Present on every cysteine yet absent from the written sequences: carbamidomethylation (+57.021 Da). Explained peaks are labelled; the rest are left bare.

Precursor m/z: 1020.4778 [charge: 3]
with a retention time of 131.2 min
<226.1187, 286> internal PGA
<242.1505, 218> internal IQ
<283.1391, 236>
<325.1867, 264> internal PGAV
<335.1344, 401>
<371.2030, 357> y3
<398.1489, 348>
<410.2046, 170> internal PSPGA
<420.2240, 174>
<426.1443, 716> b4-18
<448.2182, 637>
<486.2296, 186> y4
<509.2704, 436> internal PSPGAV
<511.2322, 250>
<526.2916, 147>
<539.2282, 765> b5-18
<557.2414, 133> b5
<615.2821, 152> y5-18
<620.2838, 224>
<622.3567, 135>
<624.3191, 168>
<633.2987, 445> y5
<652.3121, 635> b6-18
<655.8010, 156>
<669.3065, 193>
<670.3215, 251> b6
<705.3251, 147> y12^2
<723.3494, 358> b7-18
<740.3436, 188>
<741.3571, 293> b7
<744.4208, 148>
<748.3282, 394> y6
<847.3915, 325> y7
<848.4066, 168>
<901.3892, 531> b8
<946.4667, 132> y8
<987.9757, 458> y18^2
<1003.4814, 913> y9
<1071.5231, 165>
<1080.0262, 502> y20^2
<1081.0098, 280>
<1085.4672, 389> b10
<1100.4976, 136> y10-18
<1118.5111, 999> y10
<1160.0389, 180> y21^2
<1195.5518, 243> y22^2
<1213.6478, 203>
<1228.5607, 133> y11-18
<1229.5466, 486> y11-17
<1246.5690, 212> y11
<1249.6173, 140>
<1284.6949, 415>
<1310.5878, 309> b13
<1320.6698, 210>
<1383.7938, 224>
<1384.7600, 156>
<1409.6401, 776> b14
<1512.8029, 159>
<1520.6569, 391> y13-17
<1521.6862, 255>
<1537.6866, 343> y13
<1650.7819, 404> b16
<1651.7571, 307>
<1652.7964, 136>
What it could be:
1. EPGCLIACPSPGAVIQYQN(+0.98)GVVDFDHSK [0.99]
Modifications: deamidation on N19
Calculated monoisotopic mass: 3058.4165 Da
Error: -1.6 ppm
Matched intensity: 69%
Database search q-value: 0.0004
Protein's organism: Aquifex aeolicus

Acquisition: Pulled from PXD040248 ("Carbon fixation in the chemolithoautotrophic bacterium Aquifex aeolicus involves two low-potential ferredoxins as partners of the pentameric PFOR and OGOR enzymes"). Organism of origin: Aquifex aeolicus. Conditions of this sample: strain: VF5; material: cells; medium: SME mineral medium with thiosulfate under H2/CO2; time: late exponential phase; extract: total protein extract (5% SDS), S-Trap digestion. Protease: trypsin. Instrument: Q Exactive (fragmentation by HCD).